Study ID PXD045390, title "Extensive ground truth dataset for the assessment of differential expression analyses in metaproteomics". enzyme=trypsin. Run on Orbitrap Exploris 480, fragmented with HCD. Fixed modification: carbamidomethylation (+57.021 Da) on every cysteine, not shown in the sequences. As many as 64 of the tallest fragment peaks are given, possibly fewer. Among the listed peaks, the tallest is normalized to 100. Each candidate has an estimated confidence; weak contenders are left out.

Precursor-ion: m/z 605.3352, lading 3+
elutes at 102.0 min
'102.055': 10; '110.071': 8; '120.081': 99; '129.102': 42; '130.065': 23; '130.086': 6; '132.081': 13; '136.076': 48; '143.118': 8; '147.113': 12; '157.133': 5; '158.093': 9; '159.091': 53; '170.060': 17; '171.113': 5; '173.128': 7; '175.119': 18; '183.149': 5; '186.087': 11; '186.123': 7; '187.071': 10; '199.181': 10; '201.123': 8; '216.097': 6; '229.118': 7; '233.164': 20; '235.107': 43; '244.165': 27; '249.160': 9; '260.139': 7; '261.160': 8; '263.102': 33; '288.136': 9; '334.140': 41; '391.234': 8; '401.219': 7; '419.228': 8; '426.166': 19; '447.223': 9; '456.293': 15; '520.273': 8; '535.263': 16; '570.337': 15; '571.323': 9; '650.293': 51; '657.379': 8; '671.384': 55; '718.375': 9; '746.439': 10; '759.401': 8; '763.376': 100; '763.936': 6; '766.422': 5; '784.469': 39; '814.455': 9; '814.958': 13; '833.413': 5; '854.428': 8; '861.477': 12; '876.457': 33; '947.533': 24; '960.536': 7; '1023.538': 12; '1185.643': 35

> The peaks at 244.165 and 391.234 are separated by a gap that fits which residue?
Spacing 147.069 -> phenylalanine (F), residue mass 147.068.

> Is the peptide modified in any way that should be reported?
None to report.

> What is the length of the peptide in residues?
Peptide length = 15 residues.

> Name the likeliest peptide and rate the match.
WTNVKPQVDLIEFPK [0.99]

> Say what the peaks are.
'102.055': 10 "imm. E"; '110.071': 8 "unknown"; '120.081': 99 "imm. F"; '129.102': 42 "y1-H2O"; '130.065': 23 "unknown"; '130.086': 6 "y1-NH3"; '132.081': 13 "unknown"; '136.076': 48 "unknown"; '143.118': 8 "unknown"; '147.113': 12 "y1"; '157.133': 5 "unknown"; '158.093': 9 "unknown"; '159.091': 53 "imm. W"; '170.060': 17 "unknown"; '171.113': 5 "unknown"; '173.128': 7 "unknown"; '175.119': 18 "unknown"; '183.149': 5 "unknown"; '186.087': 11 "unknown"; '186.123': 7 "unknown"; '187.071': 10 "unknown"; '199.181': 10 "unknown"; '201.123': 8 "unknown"; '216.097': 6 "unknown"; '229.118': 7 "unknown"; '233.164': 20 "unknown"; '235.107': 43 "unknown"; '244.165': 27 "y2"; '249.160': 9 "unknown"; '260.139': 7 "a2"; '261.160': 8 "unknown"; '263.102': 33 "unknown"; '288.136': 9 "b2"; '334.140': 41 "unknown"; '391.234': 8 "y3"; '401.219': 7 "unknown"; '419.228': 8 "unknown"; '426.166': 19 "unknown"; '447.223': 9 "unknown"; '456.293': 15 "unknown"; '520.273': 8 "y4"; '535.263': 16 "unknown"; '570.337': 15 "unknown"; '571.323': 9 "unknown"; '650.293': 51 "unknown"; '657.379': 8 "y11^2+"; '671.384': 55 "unknown"; '718.375': 9 "unknown"; '746.439': 10 "y6"; '759.401': 8 "unknown"; '763.376': 100 "unknown"; '763.936': 6 "y13^2+"; '766.422': 5 "unknown"; '784.469': 39 "unknown"; '814.455': 9 "y14^2+"; '814.958': 13 "y14^2+ isotope"; '833.413': 5 "unknown"; '854.428': 8 "unknown"; '861.477': 12 "y7"; '876.457': 33 "unknown"; '947.533': 24 "unknown"; '960.536': 7 "y8"; '1023.538': 12 "unknown"; '1185.643': 35 "y10"
Probable second peptide in the scan: DFYLTNPIAR (2+, m/z 605.31): y1 175.12, b2 263.10, b3 426.17, y4 456.29, y5 570.34, y6 671.38, y7 784.47, y8 947.53